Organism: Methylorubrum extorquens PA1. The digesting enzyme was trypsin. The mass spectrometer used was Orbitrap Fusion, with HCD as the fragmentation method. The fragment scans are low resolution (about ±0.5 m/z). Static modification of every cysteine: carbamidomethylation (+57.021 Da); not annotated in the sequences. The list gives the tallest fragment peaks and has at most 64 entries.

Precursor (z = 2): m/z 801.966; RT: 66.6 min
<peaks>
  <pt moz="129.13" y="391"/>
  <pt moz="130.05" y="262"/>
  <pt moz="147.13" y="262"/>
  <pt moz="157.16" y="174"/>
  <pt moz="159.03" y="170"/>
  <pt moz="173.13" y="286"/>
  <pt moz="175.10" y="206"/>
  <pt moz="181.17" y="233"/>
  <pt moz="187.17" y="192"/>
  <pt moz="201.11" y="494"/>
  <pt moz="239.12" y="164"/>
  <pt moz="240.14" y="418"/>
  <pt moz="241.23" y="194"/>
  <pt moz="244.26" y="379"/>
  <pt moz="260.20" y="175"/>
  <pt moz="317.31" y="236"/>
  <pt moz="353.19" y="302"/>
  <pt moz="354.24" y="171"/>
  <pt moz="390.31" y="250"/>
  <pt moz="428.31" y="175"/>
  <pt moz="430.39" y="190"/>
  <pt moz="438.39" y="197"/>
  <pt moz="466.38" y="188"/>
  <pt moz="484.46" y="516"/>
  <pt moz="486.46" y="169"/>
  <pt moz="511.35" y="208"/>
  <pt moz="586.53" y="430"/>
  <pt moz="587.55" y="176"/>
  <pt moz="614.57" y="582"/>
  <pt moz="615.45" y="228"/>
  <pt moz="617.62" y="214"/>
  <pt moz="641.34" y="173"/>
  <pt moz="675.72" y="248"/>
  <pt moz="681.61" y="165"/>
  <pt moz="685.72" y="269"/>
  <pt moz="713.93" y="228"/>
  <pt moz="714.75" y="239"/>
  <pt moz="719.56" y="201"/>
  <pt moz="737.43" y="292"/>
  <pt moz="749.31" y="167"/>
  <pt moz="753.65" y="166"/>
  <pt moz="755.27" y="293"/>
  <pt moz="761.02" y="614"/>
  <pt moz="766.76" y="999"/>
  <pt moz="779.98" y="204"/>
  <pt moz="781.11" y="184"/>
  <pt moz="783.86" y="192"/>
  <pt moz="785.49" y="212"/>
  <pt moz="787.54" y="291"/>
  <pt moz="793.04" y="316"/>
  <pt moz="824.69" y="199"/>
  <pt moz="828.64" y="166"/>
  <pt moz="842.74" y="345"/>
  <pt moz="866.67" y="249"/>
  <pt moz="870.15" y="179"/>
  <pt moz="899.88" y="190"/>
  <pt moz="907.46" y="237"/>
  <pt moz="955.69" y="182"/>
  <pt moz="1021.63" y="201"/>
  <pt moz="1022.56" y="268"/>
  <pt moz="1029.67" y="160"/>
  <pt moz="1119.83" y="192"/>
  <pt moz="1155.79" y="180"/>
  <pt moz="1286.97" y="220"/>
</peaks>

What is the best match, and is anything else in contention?
VRIDTPALYGSIGLK, 98%

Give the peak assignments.
147.13 y1
260.20 y2
317.31 y3
430.39 y4
737.43 y7
1119.83 y11
484.46 b4
753.65 b7
866.67 b8
1029.67 b9
1286.97 b12
129.13 y1-H2O
719.56 y7-H2O
239.12 b2-NH3
466.38 b4-H2O
1155.79 b11-H2O
793.04 parent-H2O(2+)